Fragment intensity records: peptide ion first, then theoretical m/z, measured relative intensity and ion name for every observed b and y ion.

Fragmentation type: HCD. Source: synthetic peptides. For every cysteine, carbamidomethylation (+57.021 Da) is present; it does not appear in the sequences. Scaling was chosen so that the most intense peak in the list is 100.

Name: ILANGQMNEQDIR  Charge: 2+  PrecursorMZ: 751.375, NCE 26
175.119 (rel. 27) y1
227.175 (rel. 100) b2
288.203 (rel. 61) y2
298.213 (rel. 29) b3
403.230 (rel. 23) y3
412.255 (rel. 15) b4
469.277 (rel. 10) b5
517.240 (rel. 5) y8²⁺
531.289 (rel. 24) y4
545.751 (rel. 6) y9²⁺
597.336 (rel. 10) b6
602.772 (rel. 26) y10²⁺
638.291 (rel. 66) y11²⁺
660.331 (rel. 24) y5
694.833 (rel. 32) y12²⁺
728.376 (rel. 6) b7
774.374 (rel. 66) y6
842.419 (rel. 3) b8
905.415 (rel. 82) y7
971.461 (rel. 5) b9
1033.473 (rel. 26) y8
1090.495 (rel. 71) y9
1099.520 (rel. 2) b10
1204.537 (rel. 58) y10
1214.547 (rel. 11) b11
1275.575 (rel. 89) y11
1327.631 (rel. 2) b12
1388.659 (rel. 3) y12

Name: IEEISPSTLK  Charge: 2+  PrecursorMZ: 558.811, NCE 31
147.113 (rel. 12) y1
243.134 (rel. 85) b2
260.197 (rel. 8) y2
273.168 (rel. 2) y5²⁺
316.684 (rel. 4) y6²⁺
361.245 (rel. 6) y3
372.177 (rel. 37) b3
448.277 (rel. 5) y4
485.261 (rel. 2) b4
545.329 (rel. 65) y5
632.361 (rel. 79) y6
745.445 (rel. 44) y7
874.488 (rel. 100) y8
1003.531 (rel. 43) y9

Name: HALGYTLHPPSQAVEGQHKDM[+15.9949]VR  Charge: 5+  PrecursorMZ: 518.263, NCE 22
209.103 (rel. 4) b2
372.514 (rel. 4) y9³⁺
379.209 (rel. 4) b4
401.205 (rel. 21) y6²⁺
405.536 (rel. 17) y10³⁺
429.215 (rel. 21) y11³⁺
447.235 (rel. 8) b8²⁺
458.570 (rel. 17) b13³⁺
493.745 (rel. 25) y8²⁺
495.761 (rel. 4) b9²⁺
536.250 (rel. 8) y4
558.267 (rel. 100) y9²⁺
565.614 (rel. 8) y15³⁺
587.804 (rel. 29) b11²⁺
607.801 (rel. 62) y10²⁺
611.300 (rel. 8) y16³⁺
643.320 (rel. 67) b6
651.833 (rel. 54) b12²⁺
682.678 (rel. 4) y18³⁺
687.352 (rel. 71) b13²⁺
707.349 (rel. 4) y12²⁺
736.886 (rel. 8) b14²⁺

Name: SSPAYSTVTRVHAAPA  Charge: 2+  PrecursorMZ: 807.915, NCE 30
175.071 (rel. 2) b2
187.108 (rel. 100) y2
258.145 (rel. 13) y3
272.124 (rel. 3) b3
343.161 (rel. 14) b4
466.241 (rel. 7) y5
506.225 (rel. 7) b5
643.828 (rel. 22) b12²⁺
679.347 (rel. 34) b13²⁺
714.865 (rel. 62) b14²⁺
720.883 (rel. 33) y14²⁺
763.392 (rel. 5) b15²⁺
764.399 (rel. 3) y15²⁺
822.458 (rel. 14) y8
921.526 (rel. 10) y9
1022.574 (rel. 12) y10
1109.606 (rel. 28) y11
1149.590 (rel. 10) b11
1272.670 (rel. 12) y12
1286.649 (rel. 4) b12
1343.707 (rel. 3) y13
1357.686 (rel. 4) b13
1428.723 (rel. 26) b14
1440.759 (rel. 3) y14

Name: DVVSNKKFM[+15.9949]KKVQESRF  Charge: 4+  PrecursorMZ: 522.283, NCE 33
166.086 (rel. 5) y1
215.103 (rel. 29) b2
314.171 (rel. 2) b3
409.219 (rel. 6) y3
439.232 (rel. 1) y10³⁺
447.246 (rel. 4) y7²⁺
511.293 (rel. 3) y8²⁺
524.629 (rel. 3) y12³⁺
538.262 (rel. 4) y4
562.643 (rel. 9) y13³⁺
584.811 (rel. 2) y9²⁺
591.654 (rel. 67) y14³⁺
624.677 (rel. 100) y15³⁺
658.345 (rel. 7) y10²⁺
661.368 (rel. 3) b11²⁺
666.321 (rel. 8) y5
722.392 (rel. 7) y11²⁺
765.389 (rel. 8) y6
786.440 (rel. 3) y12²⁺
843.461 (rel. 2) y13²⁺
886.977 (rel. 2) y14²⁺
893.484 (rel. 2) y7

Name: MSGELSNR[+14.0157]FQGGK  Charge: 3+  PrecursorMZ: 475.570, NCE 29
147.113 (rel. 3) y1
204.134 (rel. 3) y2
219.080 (rel. 6) b2
261.156 (rel. 6) y3
454.241 (rel. 9) y8²⁺
510.783 (rel. 14) y9²⁺
536.283 (rel. 2) y5
575.304 (rel. 9) y10²⁺
603.815 (rel. 48) y11²⁺
647.331 (rel. 100) y12²⁺
820.442 (rel. 2) y7
907.474 (rel. 7) y8
1020.559 (rel. 3) y9

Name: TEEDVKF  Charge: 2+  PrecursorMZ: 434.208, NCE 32
166.086 (rel. 28) y1
231.098 (rel. 73) b2
294.181 (rel. 100) y2
360.140 (rel. 5) b3
393.250 (rel. 33) y3
475.167 (rel. 14) b4
508.277 (rel. 15) y4
637.319 (rel. 37) y5
766.362 (rel. 13) y6

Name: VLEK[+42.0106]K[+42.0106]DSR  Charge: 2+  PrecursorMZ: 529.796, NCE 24
175.119 (rel. 3) y1
213.160 (rel. 46) b2
262.151 (rel. 23) y2
342.202 (rel. 8) b3
377.178 (rel. 13) y3
423.719 (rel. 36) y6²⁺
480.261 (rel. 49) y7²⁺
512.308 (rel. 8) b4
547.283 (rel. 27) y4
682.413 (rel. 5) b5
717.389 (rel. 34) y5
797.440 (rel. 10) b6
846.432 (rel. 100) y6
959.516 (rel. 10) y7

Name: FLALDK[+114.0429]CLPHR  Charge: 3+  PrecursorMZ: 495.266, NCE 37
175.119 (rel. 38) y1
205.119 (rel. 4) y3²⁺
261.160 (rel. 24) b2
312.178 (rel. 12) y2
332.197 (rel. 10) b3
409.231 (rel. 100) y3
462.745 (rel. 9) y6²⁺
520.259 (rel. 11) y7²⁺
522.315 (rel. 24) y4
576.801 (rel. 4) y8²⁺
612.319 (rel. 5) y9²⁺
682.345 (rel. 45) y5
924.483 (rel. 13) y6
1039.510 (rel. 24) y7
1152.594 (rel. 3) y8

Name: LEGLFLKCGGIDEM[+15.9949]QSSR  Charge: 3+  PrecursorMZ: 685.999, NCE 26
243.134 (rel. 37) b2
262.151 (rel. 3) y2
300.155 (rel. 21) b3
349.183 (rel. 6) y3
413.239 (rel. 7) b4
434.677 (rel. 4) y7²⁺
477.242 (rel. 7) y4
491.219 (rel. 2) y8²⁺
560.308 (rel. 4) b5
624.277 (rel. 7) y5
628.256 (rel. 3) y11²⁺
652.339 (rel. 2) b12²⁺
673.392 (rel. 2) b6
692.303 (rel. 17) y12²⁺
716.861 (rel. 4) b13²⁺
748.845 (rel. 24) y13²⁺
753.320 (rel. 8) y6
790.378 (rel. 8) b14²⁺
822.379 (rel. 59) y14²⁺
868.346 (rel. 21) y7
878.921 (rel. 7) y15²⁺
907.432 (rel. 100) y16²⁺
971.953 (rel. 20) y17²⁺
981.431 (rel. 2) y8
1038.452 (rel. 1) y9
1075.560 (rel. 7) b10
1095.474 (rel. 5) y10
1188.645 (rel. 3) b11
1255.504 (rel. 6) y11

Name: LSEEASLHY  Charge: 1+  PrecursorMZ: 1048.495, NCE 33
201.123 (rel. 3) b2
319.140 (rel. 100) y2
330.166 (rel. 2) b3
432.224 (rel. 15) y3
459.209 (rel. 5) b4
519.256 (rel. 13) y4
530.246 (rel. 5) b5
590.293 (rel. 8) y5
617.278 (rel. 9) b6
719.336 (rel. 6) y6
730.362 (rel. 3) b7
848.378 (rel. 3) y7
867.421 (rel. 21) b8
935.411 (rel. 4) y8